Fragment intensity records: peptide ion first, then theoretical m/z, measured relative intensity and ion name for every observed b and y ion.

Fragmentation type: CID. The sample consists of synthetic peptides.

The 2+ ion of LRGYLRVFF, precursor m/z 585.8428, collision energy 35
m/z:270.192; rel:13; id:b2
m/z:313.155; rel:19; id:y2
m/z:327.214; rel:2; id:b3
m/z:380.235; rel:49; id:b6(2+)
m/z:422.739; rel:4; id:y6(2+)
m/z:429.769; rel:11; id:b7(2+)
m/z:490.277; rel:6; id:b4
m/z:503.303; rel:77; id:b8(2+)
m/z:529.301; rel:15; id:y8(2+)
m/z:568.324; rel:100; id:y4
m/z:603.361; rel:9; id:b5
m/z:681.408; rel:9; id:y5
m/z:844.472; rel:9; id:y6
m/z:858.531; rel:6; id:b7
m/z:901.493; rel:68; id:y7
m/z:1005.599; rel:9; id:b8

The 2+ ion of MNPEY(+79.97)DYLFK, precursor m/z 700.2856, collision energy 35
m/z:246.091; rel:5; id:b2
m/z:294.181; rel:1; id:y2
m/z:570.329; rel:3; id:y4
m/z:577.744; rel:100; id:y8(2+)
m/z:634.765; rel:5; id:y9(2+)
m/z:685.356; rel:5; id:y5
m/z:830.243; rel:1; id:b6
m/z:928.385; rel:3; id:y6
m/z:1106.390; rel:1; id:b8
m/z:1154.481; rel:33; id:y8
m/z:1253.458; rel:2; id:b9

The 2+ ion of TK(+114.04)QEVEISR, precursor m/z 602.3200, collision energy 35
m/z:175.119; rel:2; id:y1
m/z:252.642; rel:9; id:y4(2+)
m/z:262.151; rel:18; id:y2
m/z:301.151; rel:2; id:b4(2+)
m/z:302.177; rel:2; id:y5(2+)
m/z:344.193; rel:27; id:b2
m/z:375.235; rel:19; id:y3
m/z:415.206; rel:2; id:b6(2+)
m/z:430.727; rel:1; id:y7(2+)
m/z:471.748; rel:16; id:b7(2+)
m/z:472.251; rel:20; id:b3
m/z:504.278; rel:34; id:y4
m/z:515.264; rel:6; id:b8(2+)
m/z:551.796; rel:17; id:y8(2+)
m/z:700.362; rel:20; id:b5
m/z:732.389; rel:32; id:y6
m/z:829.405; rel:10; id:b6
m/z:860.447; rel:100; id:y7
m/z:942.489; rel:16; id:b7
m/z:1029.521; rel:7; id:b8

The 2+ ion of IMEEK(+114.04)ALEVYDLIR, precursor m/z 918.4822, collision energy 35
m/z:288.203; rel:5; id:y2
m/z:374.174; rel:3; id:b3
m/z:401.287; rel:21; id:y3
m/z:465.242; rel:3; id:b7(2+)
m/z:503.217; rel:6; id:b4
m/z:516.314; rel:32; id:y4
m/z:660.829; rel:2; id:b10(2+)
m/z:667.377; rel:19; id:y10(2+)
m/z:679.377; rel:97; id:y5
m/z:718.342; rel:1; id:b11(2+)
m/z:731.899; rel:10; id:y11(2+)
m/z:745.355; rel:37; id:b5
m/z:774.884; rel:1; id:b12(2+)
m/z:778.446; rel:87; id:y6
m/z:796.420; rel:29; id:y12(2+)
m/z:816.392; rel:38; id:b6
m/z:861.940; rel:45; id:y13(2+)
m/z:907.488; rel:60; id:y7
m/z:929.476; rel:20; id:b7
m/z:1020.572; rel:79; id:y8
m/z:1058.519; rel:35; id:b8
m/z:1091.609; rel:100; id:y9
m/z:1157.587; rel:42; id:b9
m/z:1320.650; rel:20; id:b10
m/z:1333.747; rel:23; id:y10
m/z:1435.677; rel:10; id:b11
m/z:1462.790; rel:6; id:y11
m/z:1548.761; rel:7; id:b12
m/z:1591.833; rel:6; id:y12
m/z:1661.845; rel:18; id:b13

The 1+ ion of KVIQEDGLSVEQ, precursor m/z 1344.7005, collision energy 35
m/z:462.219; rel:1; id:y4
m/z:469.313; rel:2; id:b4
m/z:598.356; rel:8; id:b5
m/z:713.383; rel:52; id:b6
m/z:747.352; rel:1; id:y7
m/z:770.404; rel:5; id:b7
m/z:876.395; rel:3; id:y8
m/z:883.488; rel:39; id:b8
m/z:970.520; rel:21; id:b9
m/z:1004.453; rel:4; id:y9
m/z:1069.589; rel:71; id:b10
m/z:1117.537; rel:4; id:y10
m/z:1198.631; rel:100; id:b11
m/z:1216.606; rel:5; id:y11

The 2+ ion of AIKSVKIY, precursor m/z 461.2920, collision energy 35
m/z:182.081; rel:24; id:y1
m/z:185.128; rel:10; id:b2
m/z:295.165; rel:22; id:y2
m/z:313.223; rel:4; id:b3
m/z:314.213; rel:2; id:b6(2+)
m/z:369.231; rel:100; id:y6(2+)
m/z:370.755; rel:44; id:b7(2+)
m/z:400.255; rel:6; id:b4
m/z:423.260; rel:11; id:y3
m/z:425.773; rel:13; id:y7(2+)
m/z:499.324; rel:13; id:b5
m/z:522.329; rel:9; id:y4
m/z:609.361; rel:49; id:y5
m/z:627.419; rel:26; id:b6
m/z:737.456; rel:45; id:y6
m/z:740.503; rel:32; id:b7

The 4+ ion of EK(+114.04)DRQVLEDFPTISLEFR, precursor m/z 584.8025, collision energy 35
m/z:175.119; rel:2; id:y1
m/z:282.661; rel:4; id:y4(2+)
m/z:322.187; rel:22; id:y2
m/z:326.177; rel:13; id:y5(2+)
m/z:382.719; rel:11; id:y6(2+)
m/z:386.191; rel:2; id:b5(2+)
m/z:435.725; rel:7; id:b6(2+)
m/z:451.230; rel:47; id:y3
m/z:458.893; rel:1; id:b10(3+)
m/z:481.769; rel:12; id:y8(2+)
m/z:487.215; rel:1; id:b3
m/z:491.244; rel:6; id:b11(3+)
m/z:492.267; rel:8; id:b7(2+)
m/z:524.927; rel:26; id:b12(3+)
m/z:555.303; rel:1; id:y9(2+)
m/z:556.788; rel:100; id:b8(2+)
m/z:562.621; rel:3; id:b13(3+)
m/z:564.314; rel:25; id:y4
m/z:591.632; rel:7; id:b14(3+)
m/z:612.817; rel:1; id:y10(2+)
m/z:614.302; rel:17; id:b9(2+)
m/z:617.332; rel:10; id:y15(3+)
m/z:629.327; rel:7; id:b15(3+)
m/z:651.346; rel:80; id:y5
m/z:672.341; rel:9; id:b16(3+)
m/z:687.836; rel:26; id:b10(2+)
m/z:721.364; rel:3; id:b17(3+)
m/z:736.362; rel:3; id:b11(2+)
m/z:764.430; rel:15; id:y6
m/z:771.374; rel:2; id:b5
m/z:786.886; rel:32; id:b12(2+)
m/z:843.428; rel:19; id:b13(2+)
m/z:847.443; rel:1; id:y14(2+)
m/z:865.478; rel:4; id:y7
m/z:870.443; rel:2; id:b6
m/z:886.944; rel:8; id:b14(2+)
m/z:925.494; rel:1; id:y15(2+)
m/z:1008.008; rel:2; id:b16(2+)

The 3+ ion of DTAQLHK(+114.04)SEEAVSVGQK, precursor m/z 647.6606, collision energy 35
m/z:217.082; rel:9; id:b2
m/z:275.171; rel:4; id:y2
m/z:288.119; rel:2; id:b3
m/z:332.193; rel:16; id:y3
m/z:344.703; rel:3; id:y7(2+)
m/z:409.224; rel:2; id:y8(2+)
m/z:416.178; rel:8; id:b4
m/z:431.261; rel:23; id:y4
m/z:454.733; rel:10; id:b7(2+)
m/z:473.746; rel:3; id:y9(2+)
m/z:498.249; rel:10; id:b8(2+)
m/z:517.262; rel:5; id:y10(2+)
m/z:518.293; rel:100; id:y5
m/z:529.262; rel:16; id:b5
m/z:562.770; rel:44; id:b9(2+)
m/z:617.362; rel:81; id:y6
m/z:627.291; rel:57; id:b10(2+)
m/z:638.331; rel:92; id:y11(2+)
m/z:662.810; rel:49; id:b11(2+)
m/z:666.321; rel:11; id:b6
m/z:688.399; rel:62; id:y7
m/z:706.860; rel:29; id:y12(2+)
m/z:712.344; rel:42; id:b12(2+)
m/z:755.860; rel:33; id:b13(2+)
m/z:763.402; rel:45; id:y13(2+)
m/z:805.394; rel:16; id:b14(2+)
m/z:817.441; rel:63; id:y8
m/z:827.431; rel:16; id:y14(2+)
m/z:833.905; rel:8; id:b15(2+)
m/z:862.950; rel:81; id:y15(2+)
m/z:897.934; rel:15; id:b16(2+)
m/z:908.458; rel:6; id:b7
m/z:913.474; rel:2; id:y16(2+)
m/z:946.484; rel:15; id:y9
m/z:995.490; rel:4; id:b8
m/z:1033.516; rel:8; id:y10
m/z:1124.533; rel:3; id:b9
m/z:1275.654; rel:1; id:y11

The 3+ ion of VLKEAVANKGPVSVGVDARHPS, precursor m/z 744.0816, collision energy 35
m/z:235.652; rel:1; id:b4(2+)
m/z:284.154; rel:2; id:y5(2+)
m/z:340.162; rel:2; id:y3
m/z:341.255; rel:4; id:b3
m/z:413.245; rel:2; id:b8(2+)
m/z:419.712; rel:2; id:y8(2+)
m/z:469.246; rel:3; id:y9(2+)
m/z:470.297; rel:14; id:b4
m/z:496.263; rel:5; id:y4
m/z:505.803; rel:2; id:b10(2+)
m/z:512.762; rel:6; id:y10(2+)
m/z:541.334; rel:9; id:b5
m/z:554.330; rel:2; id:b11(2+)
m/z:567.300; rel:44; id:y5
m/z:603.864; rel:7; id:b12(2+)
m/z:610.823; rel:7; id:y12(2+)
m/z:639.333; rel:25; id:y13(2+)
m/z:640.403; rel:18; id:b6
m/z:647.380; rel:10; id:b13(2+)
m/z:682.327; rel:28; id:y6
m/z:696.914; rel:8; id:b14(2+)
m/z:703.381; rel:14; id:y14(2+)
m/z:711.440; rel:27; id:b7
m/z:725.425; rel:15; id:b15(2+)
m/z:760.402; rel:15; id:y15(2+)
m/z:774.959; rel:6; id:b16(2+)
m/z:781.395; rel:9; id:y7
m/z:795.921; rel:49; id:y16(2+)
m/z:825.483; rel:5; id:b8
m/z:832.473; rel:27; id:b17(2+)
m/z:838.417; rel:48; id:y8
m/z:845.455; rel:47; id:y17(2+)
m/z:867.991; rel:2; id:b18(2+)
m/z:880.974; rel:68; id:y18(2+)
m/z:937.485; rel:18; id:y9
m/z:946.042; rel:95; id:b19(2+)
m/z:953.578; rel:9; id:b9
m/z:1009.543; rel:31; id:y20(2+)
m/z:1010.599; rel:8; id:b10
m/z:1014.571; rel:100; id:b20(2+)
m/z:1024.517; rel:20; id:y10
m/z:1063.097; rel:3; id:b21(2+)
m/z:1066.085; rel:1; id:y21(2+)
m/z:1123.585; rel:3; id:y11
m/z:1206.720; rel:4; id:b12
m/z:1220.638; rel:4; id:y12
m/z:1277.660; rel:7; id:y13
m/z:1293.753; rel:1; id:b13
m/z:1663.938; rel:1; id:b17

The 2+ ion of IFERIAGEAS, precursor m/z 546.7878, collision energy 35
m/z:177.087; rel:7; id:y2
m/z:261.160; rel:7; id:b2
m/z:306.130; rel:2; id:y3
m/z:363.151; rel:13; id:y4
m/z:390.202; rel:2; id:b3
m/z:416.712; rel:1; id:y8(2+)
m/z:434.188; rel:6; id:y5
m/z:458.748; rel:20; id:b8(2+)
m/z:490.246; rel:4; id:y9(2+)
m/z:494.267; rel:100; id:b9(2+)
m/z:659.388; rel:10; id:b5
m/z:703.373; rel:4; id:y7
m/z:730.425; rel:42; id:b6
m/z:787.446; rel:5; id:b7
m/z:832.416; rel:15; id:y8
m/z:916.489; rel:30; id:b8
m/z:979.484; rel:2; id:y9
m/z:987.526; rel:6; id:b9

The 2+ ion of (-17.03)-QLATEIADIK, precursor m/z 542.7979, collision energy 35
m/z:225.123; rel:3; id:b2
m/z:260.197; rel:34; id:y2
m/z:296.160; rel:20; id:b3
m/z:375.224; rel:1; id:y3
m/z:395.221; rel:64; id:y7(2+)
m/z:397.208; rel:10; id:b4
m/z:446.261; rel:2; id:y4
m/z:487.282; rel:100; id:y9(2+)
m/z:526.251; rel:5; id:b5
m/z:559.345; rel:4; id:y5
m/z:688.388; rel:3; id:y6
m/z:710.372; rel:5; id:b7
m/z:789.435; rel:9; id:y7
m/z:825.399; rel:84; id:b8
m/z:938.483; rel:79; id:b9

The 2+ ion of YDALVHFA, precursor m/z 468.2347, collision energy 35
m/z:237.123; rel:20; id:y2
m/z:279.098; rel:59; id:b2
m/z:329.190; rel:2; id:y6(2+)
m/z:350.135; rel:29; id:b3
m/z:374.182; rel:25; id:y3
m/z:423.711; rel:17; id:b7(2+)
m/z:473.251; rel:15; id:y4
m/z:562.287; rel:9; id:b5
m/z:586.335; rel:25; id:y5
m/z:657.372; rel:100; id:y6
m/z:699.346; rel:6; id:b6
m/z:772.399; rel:11; id:y7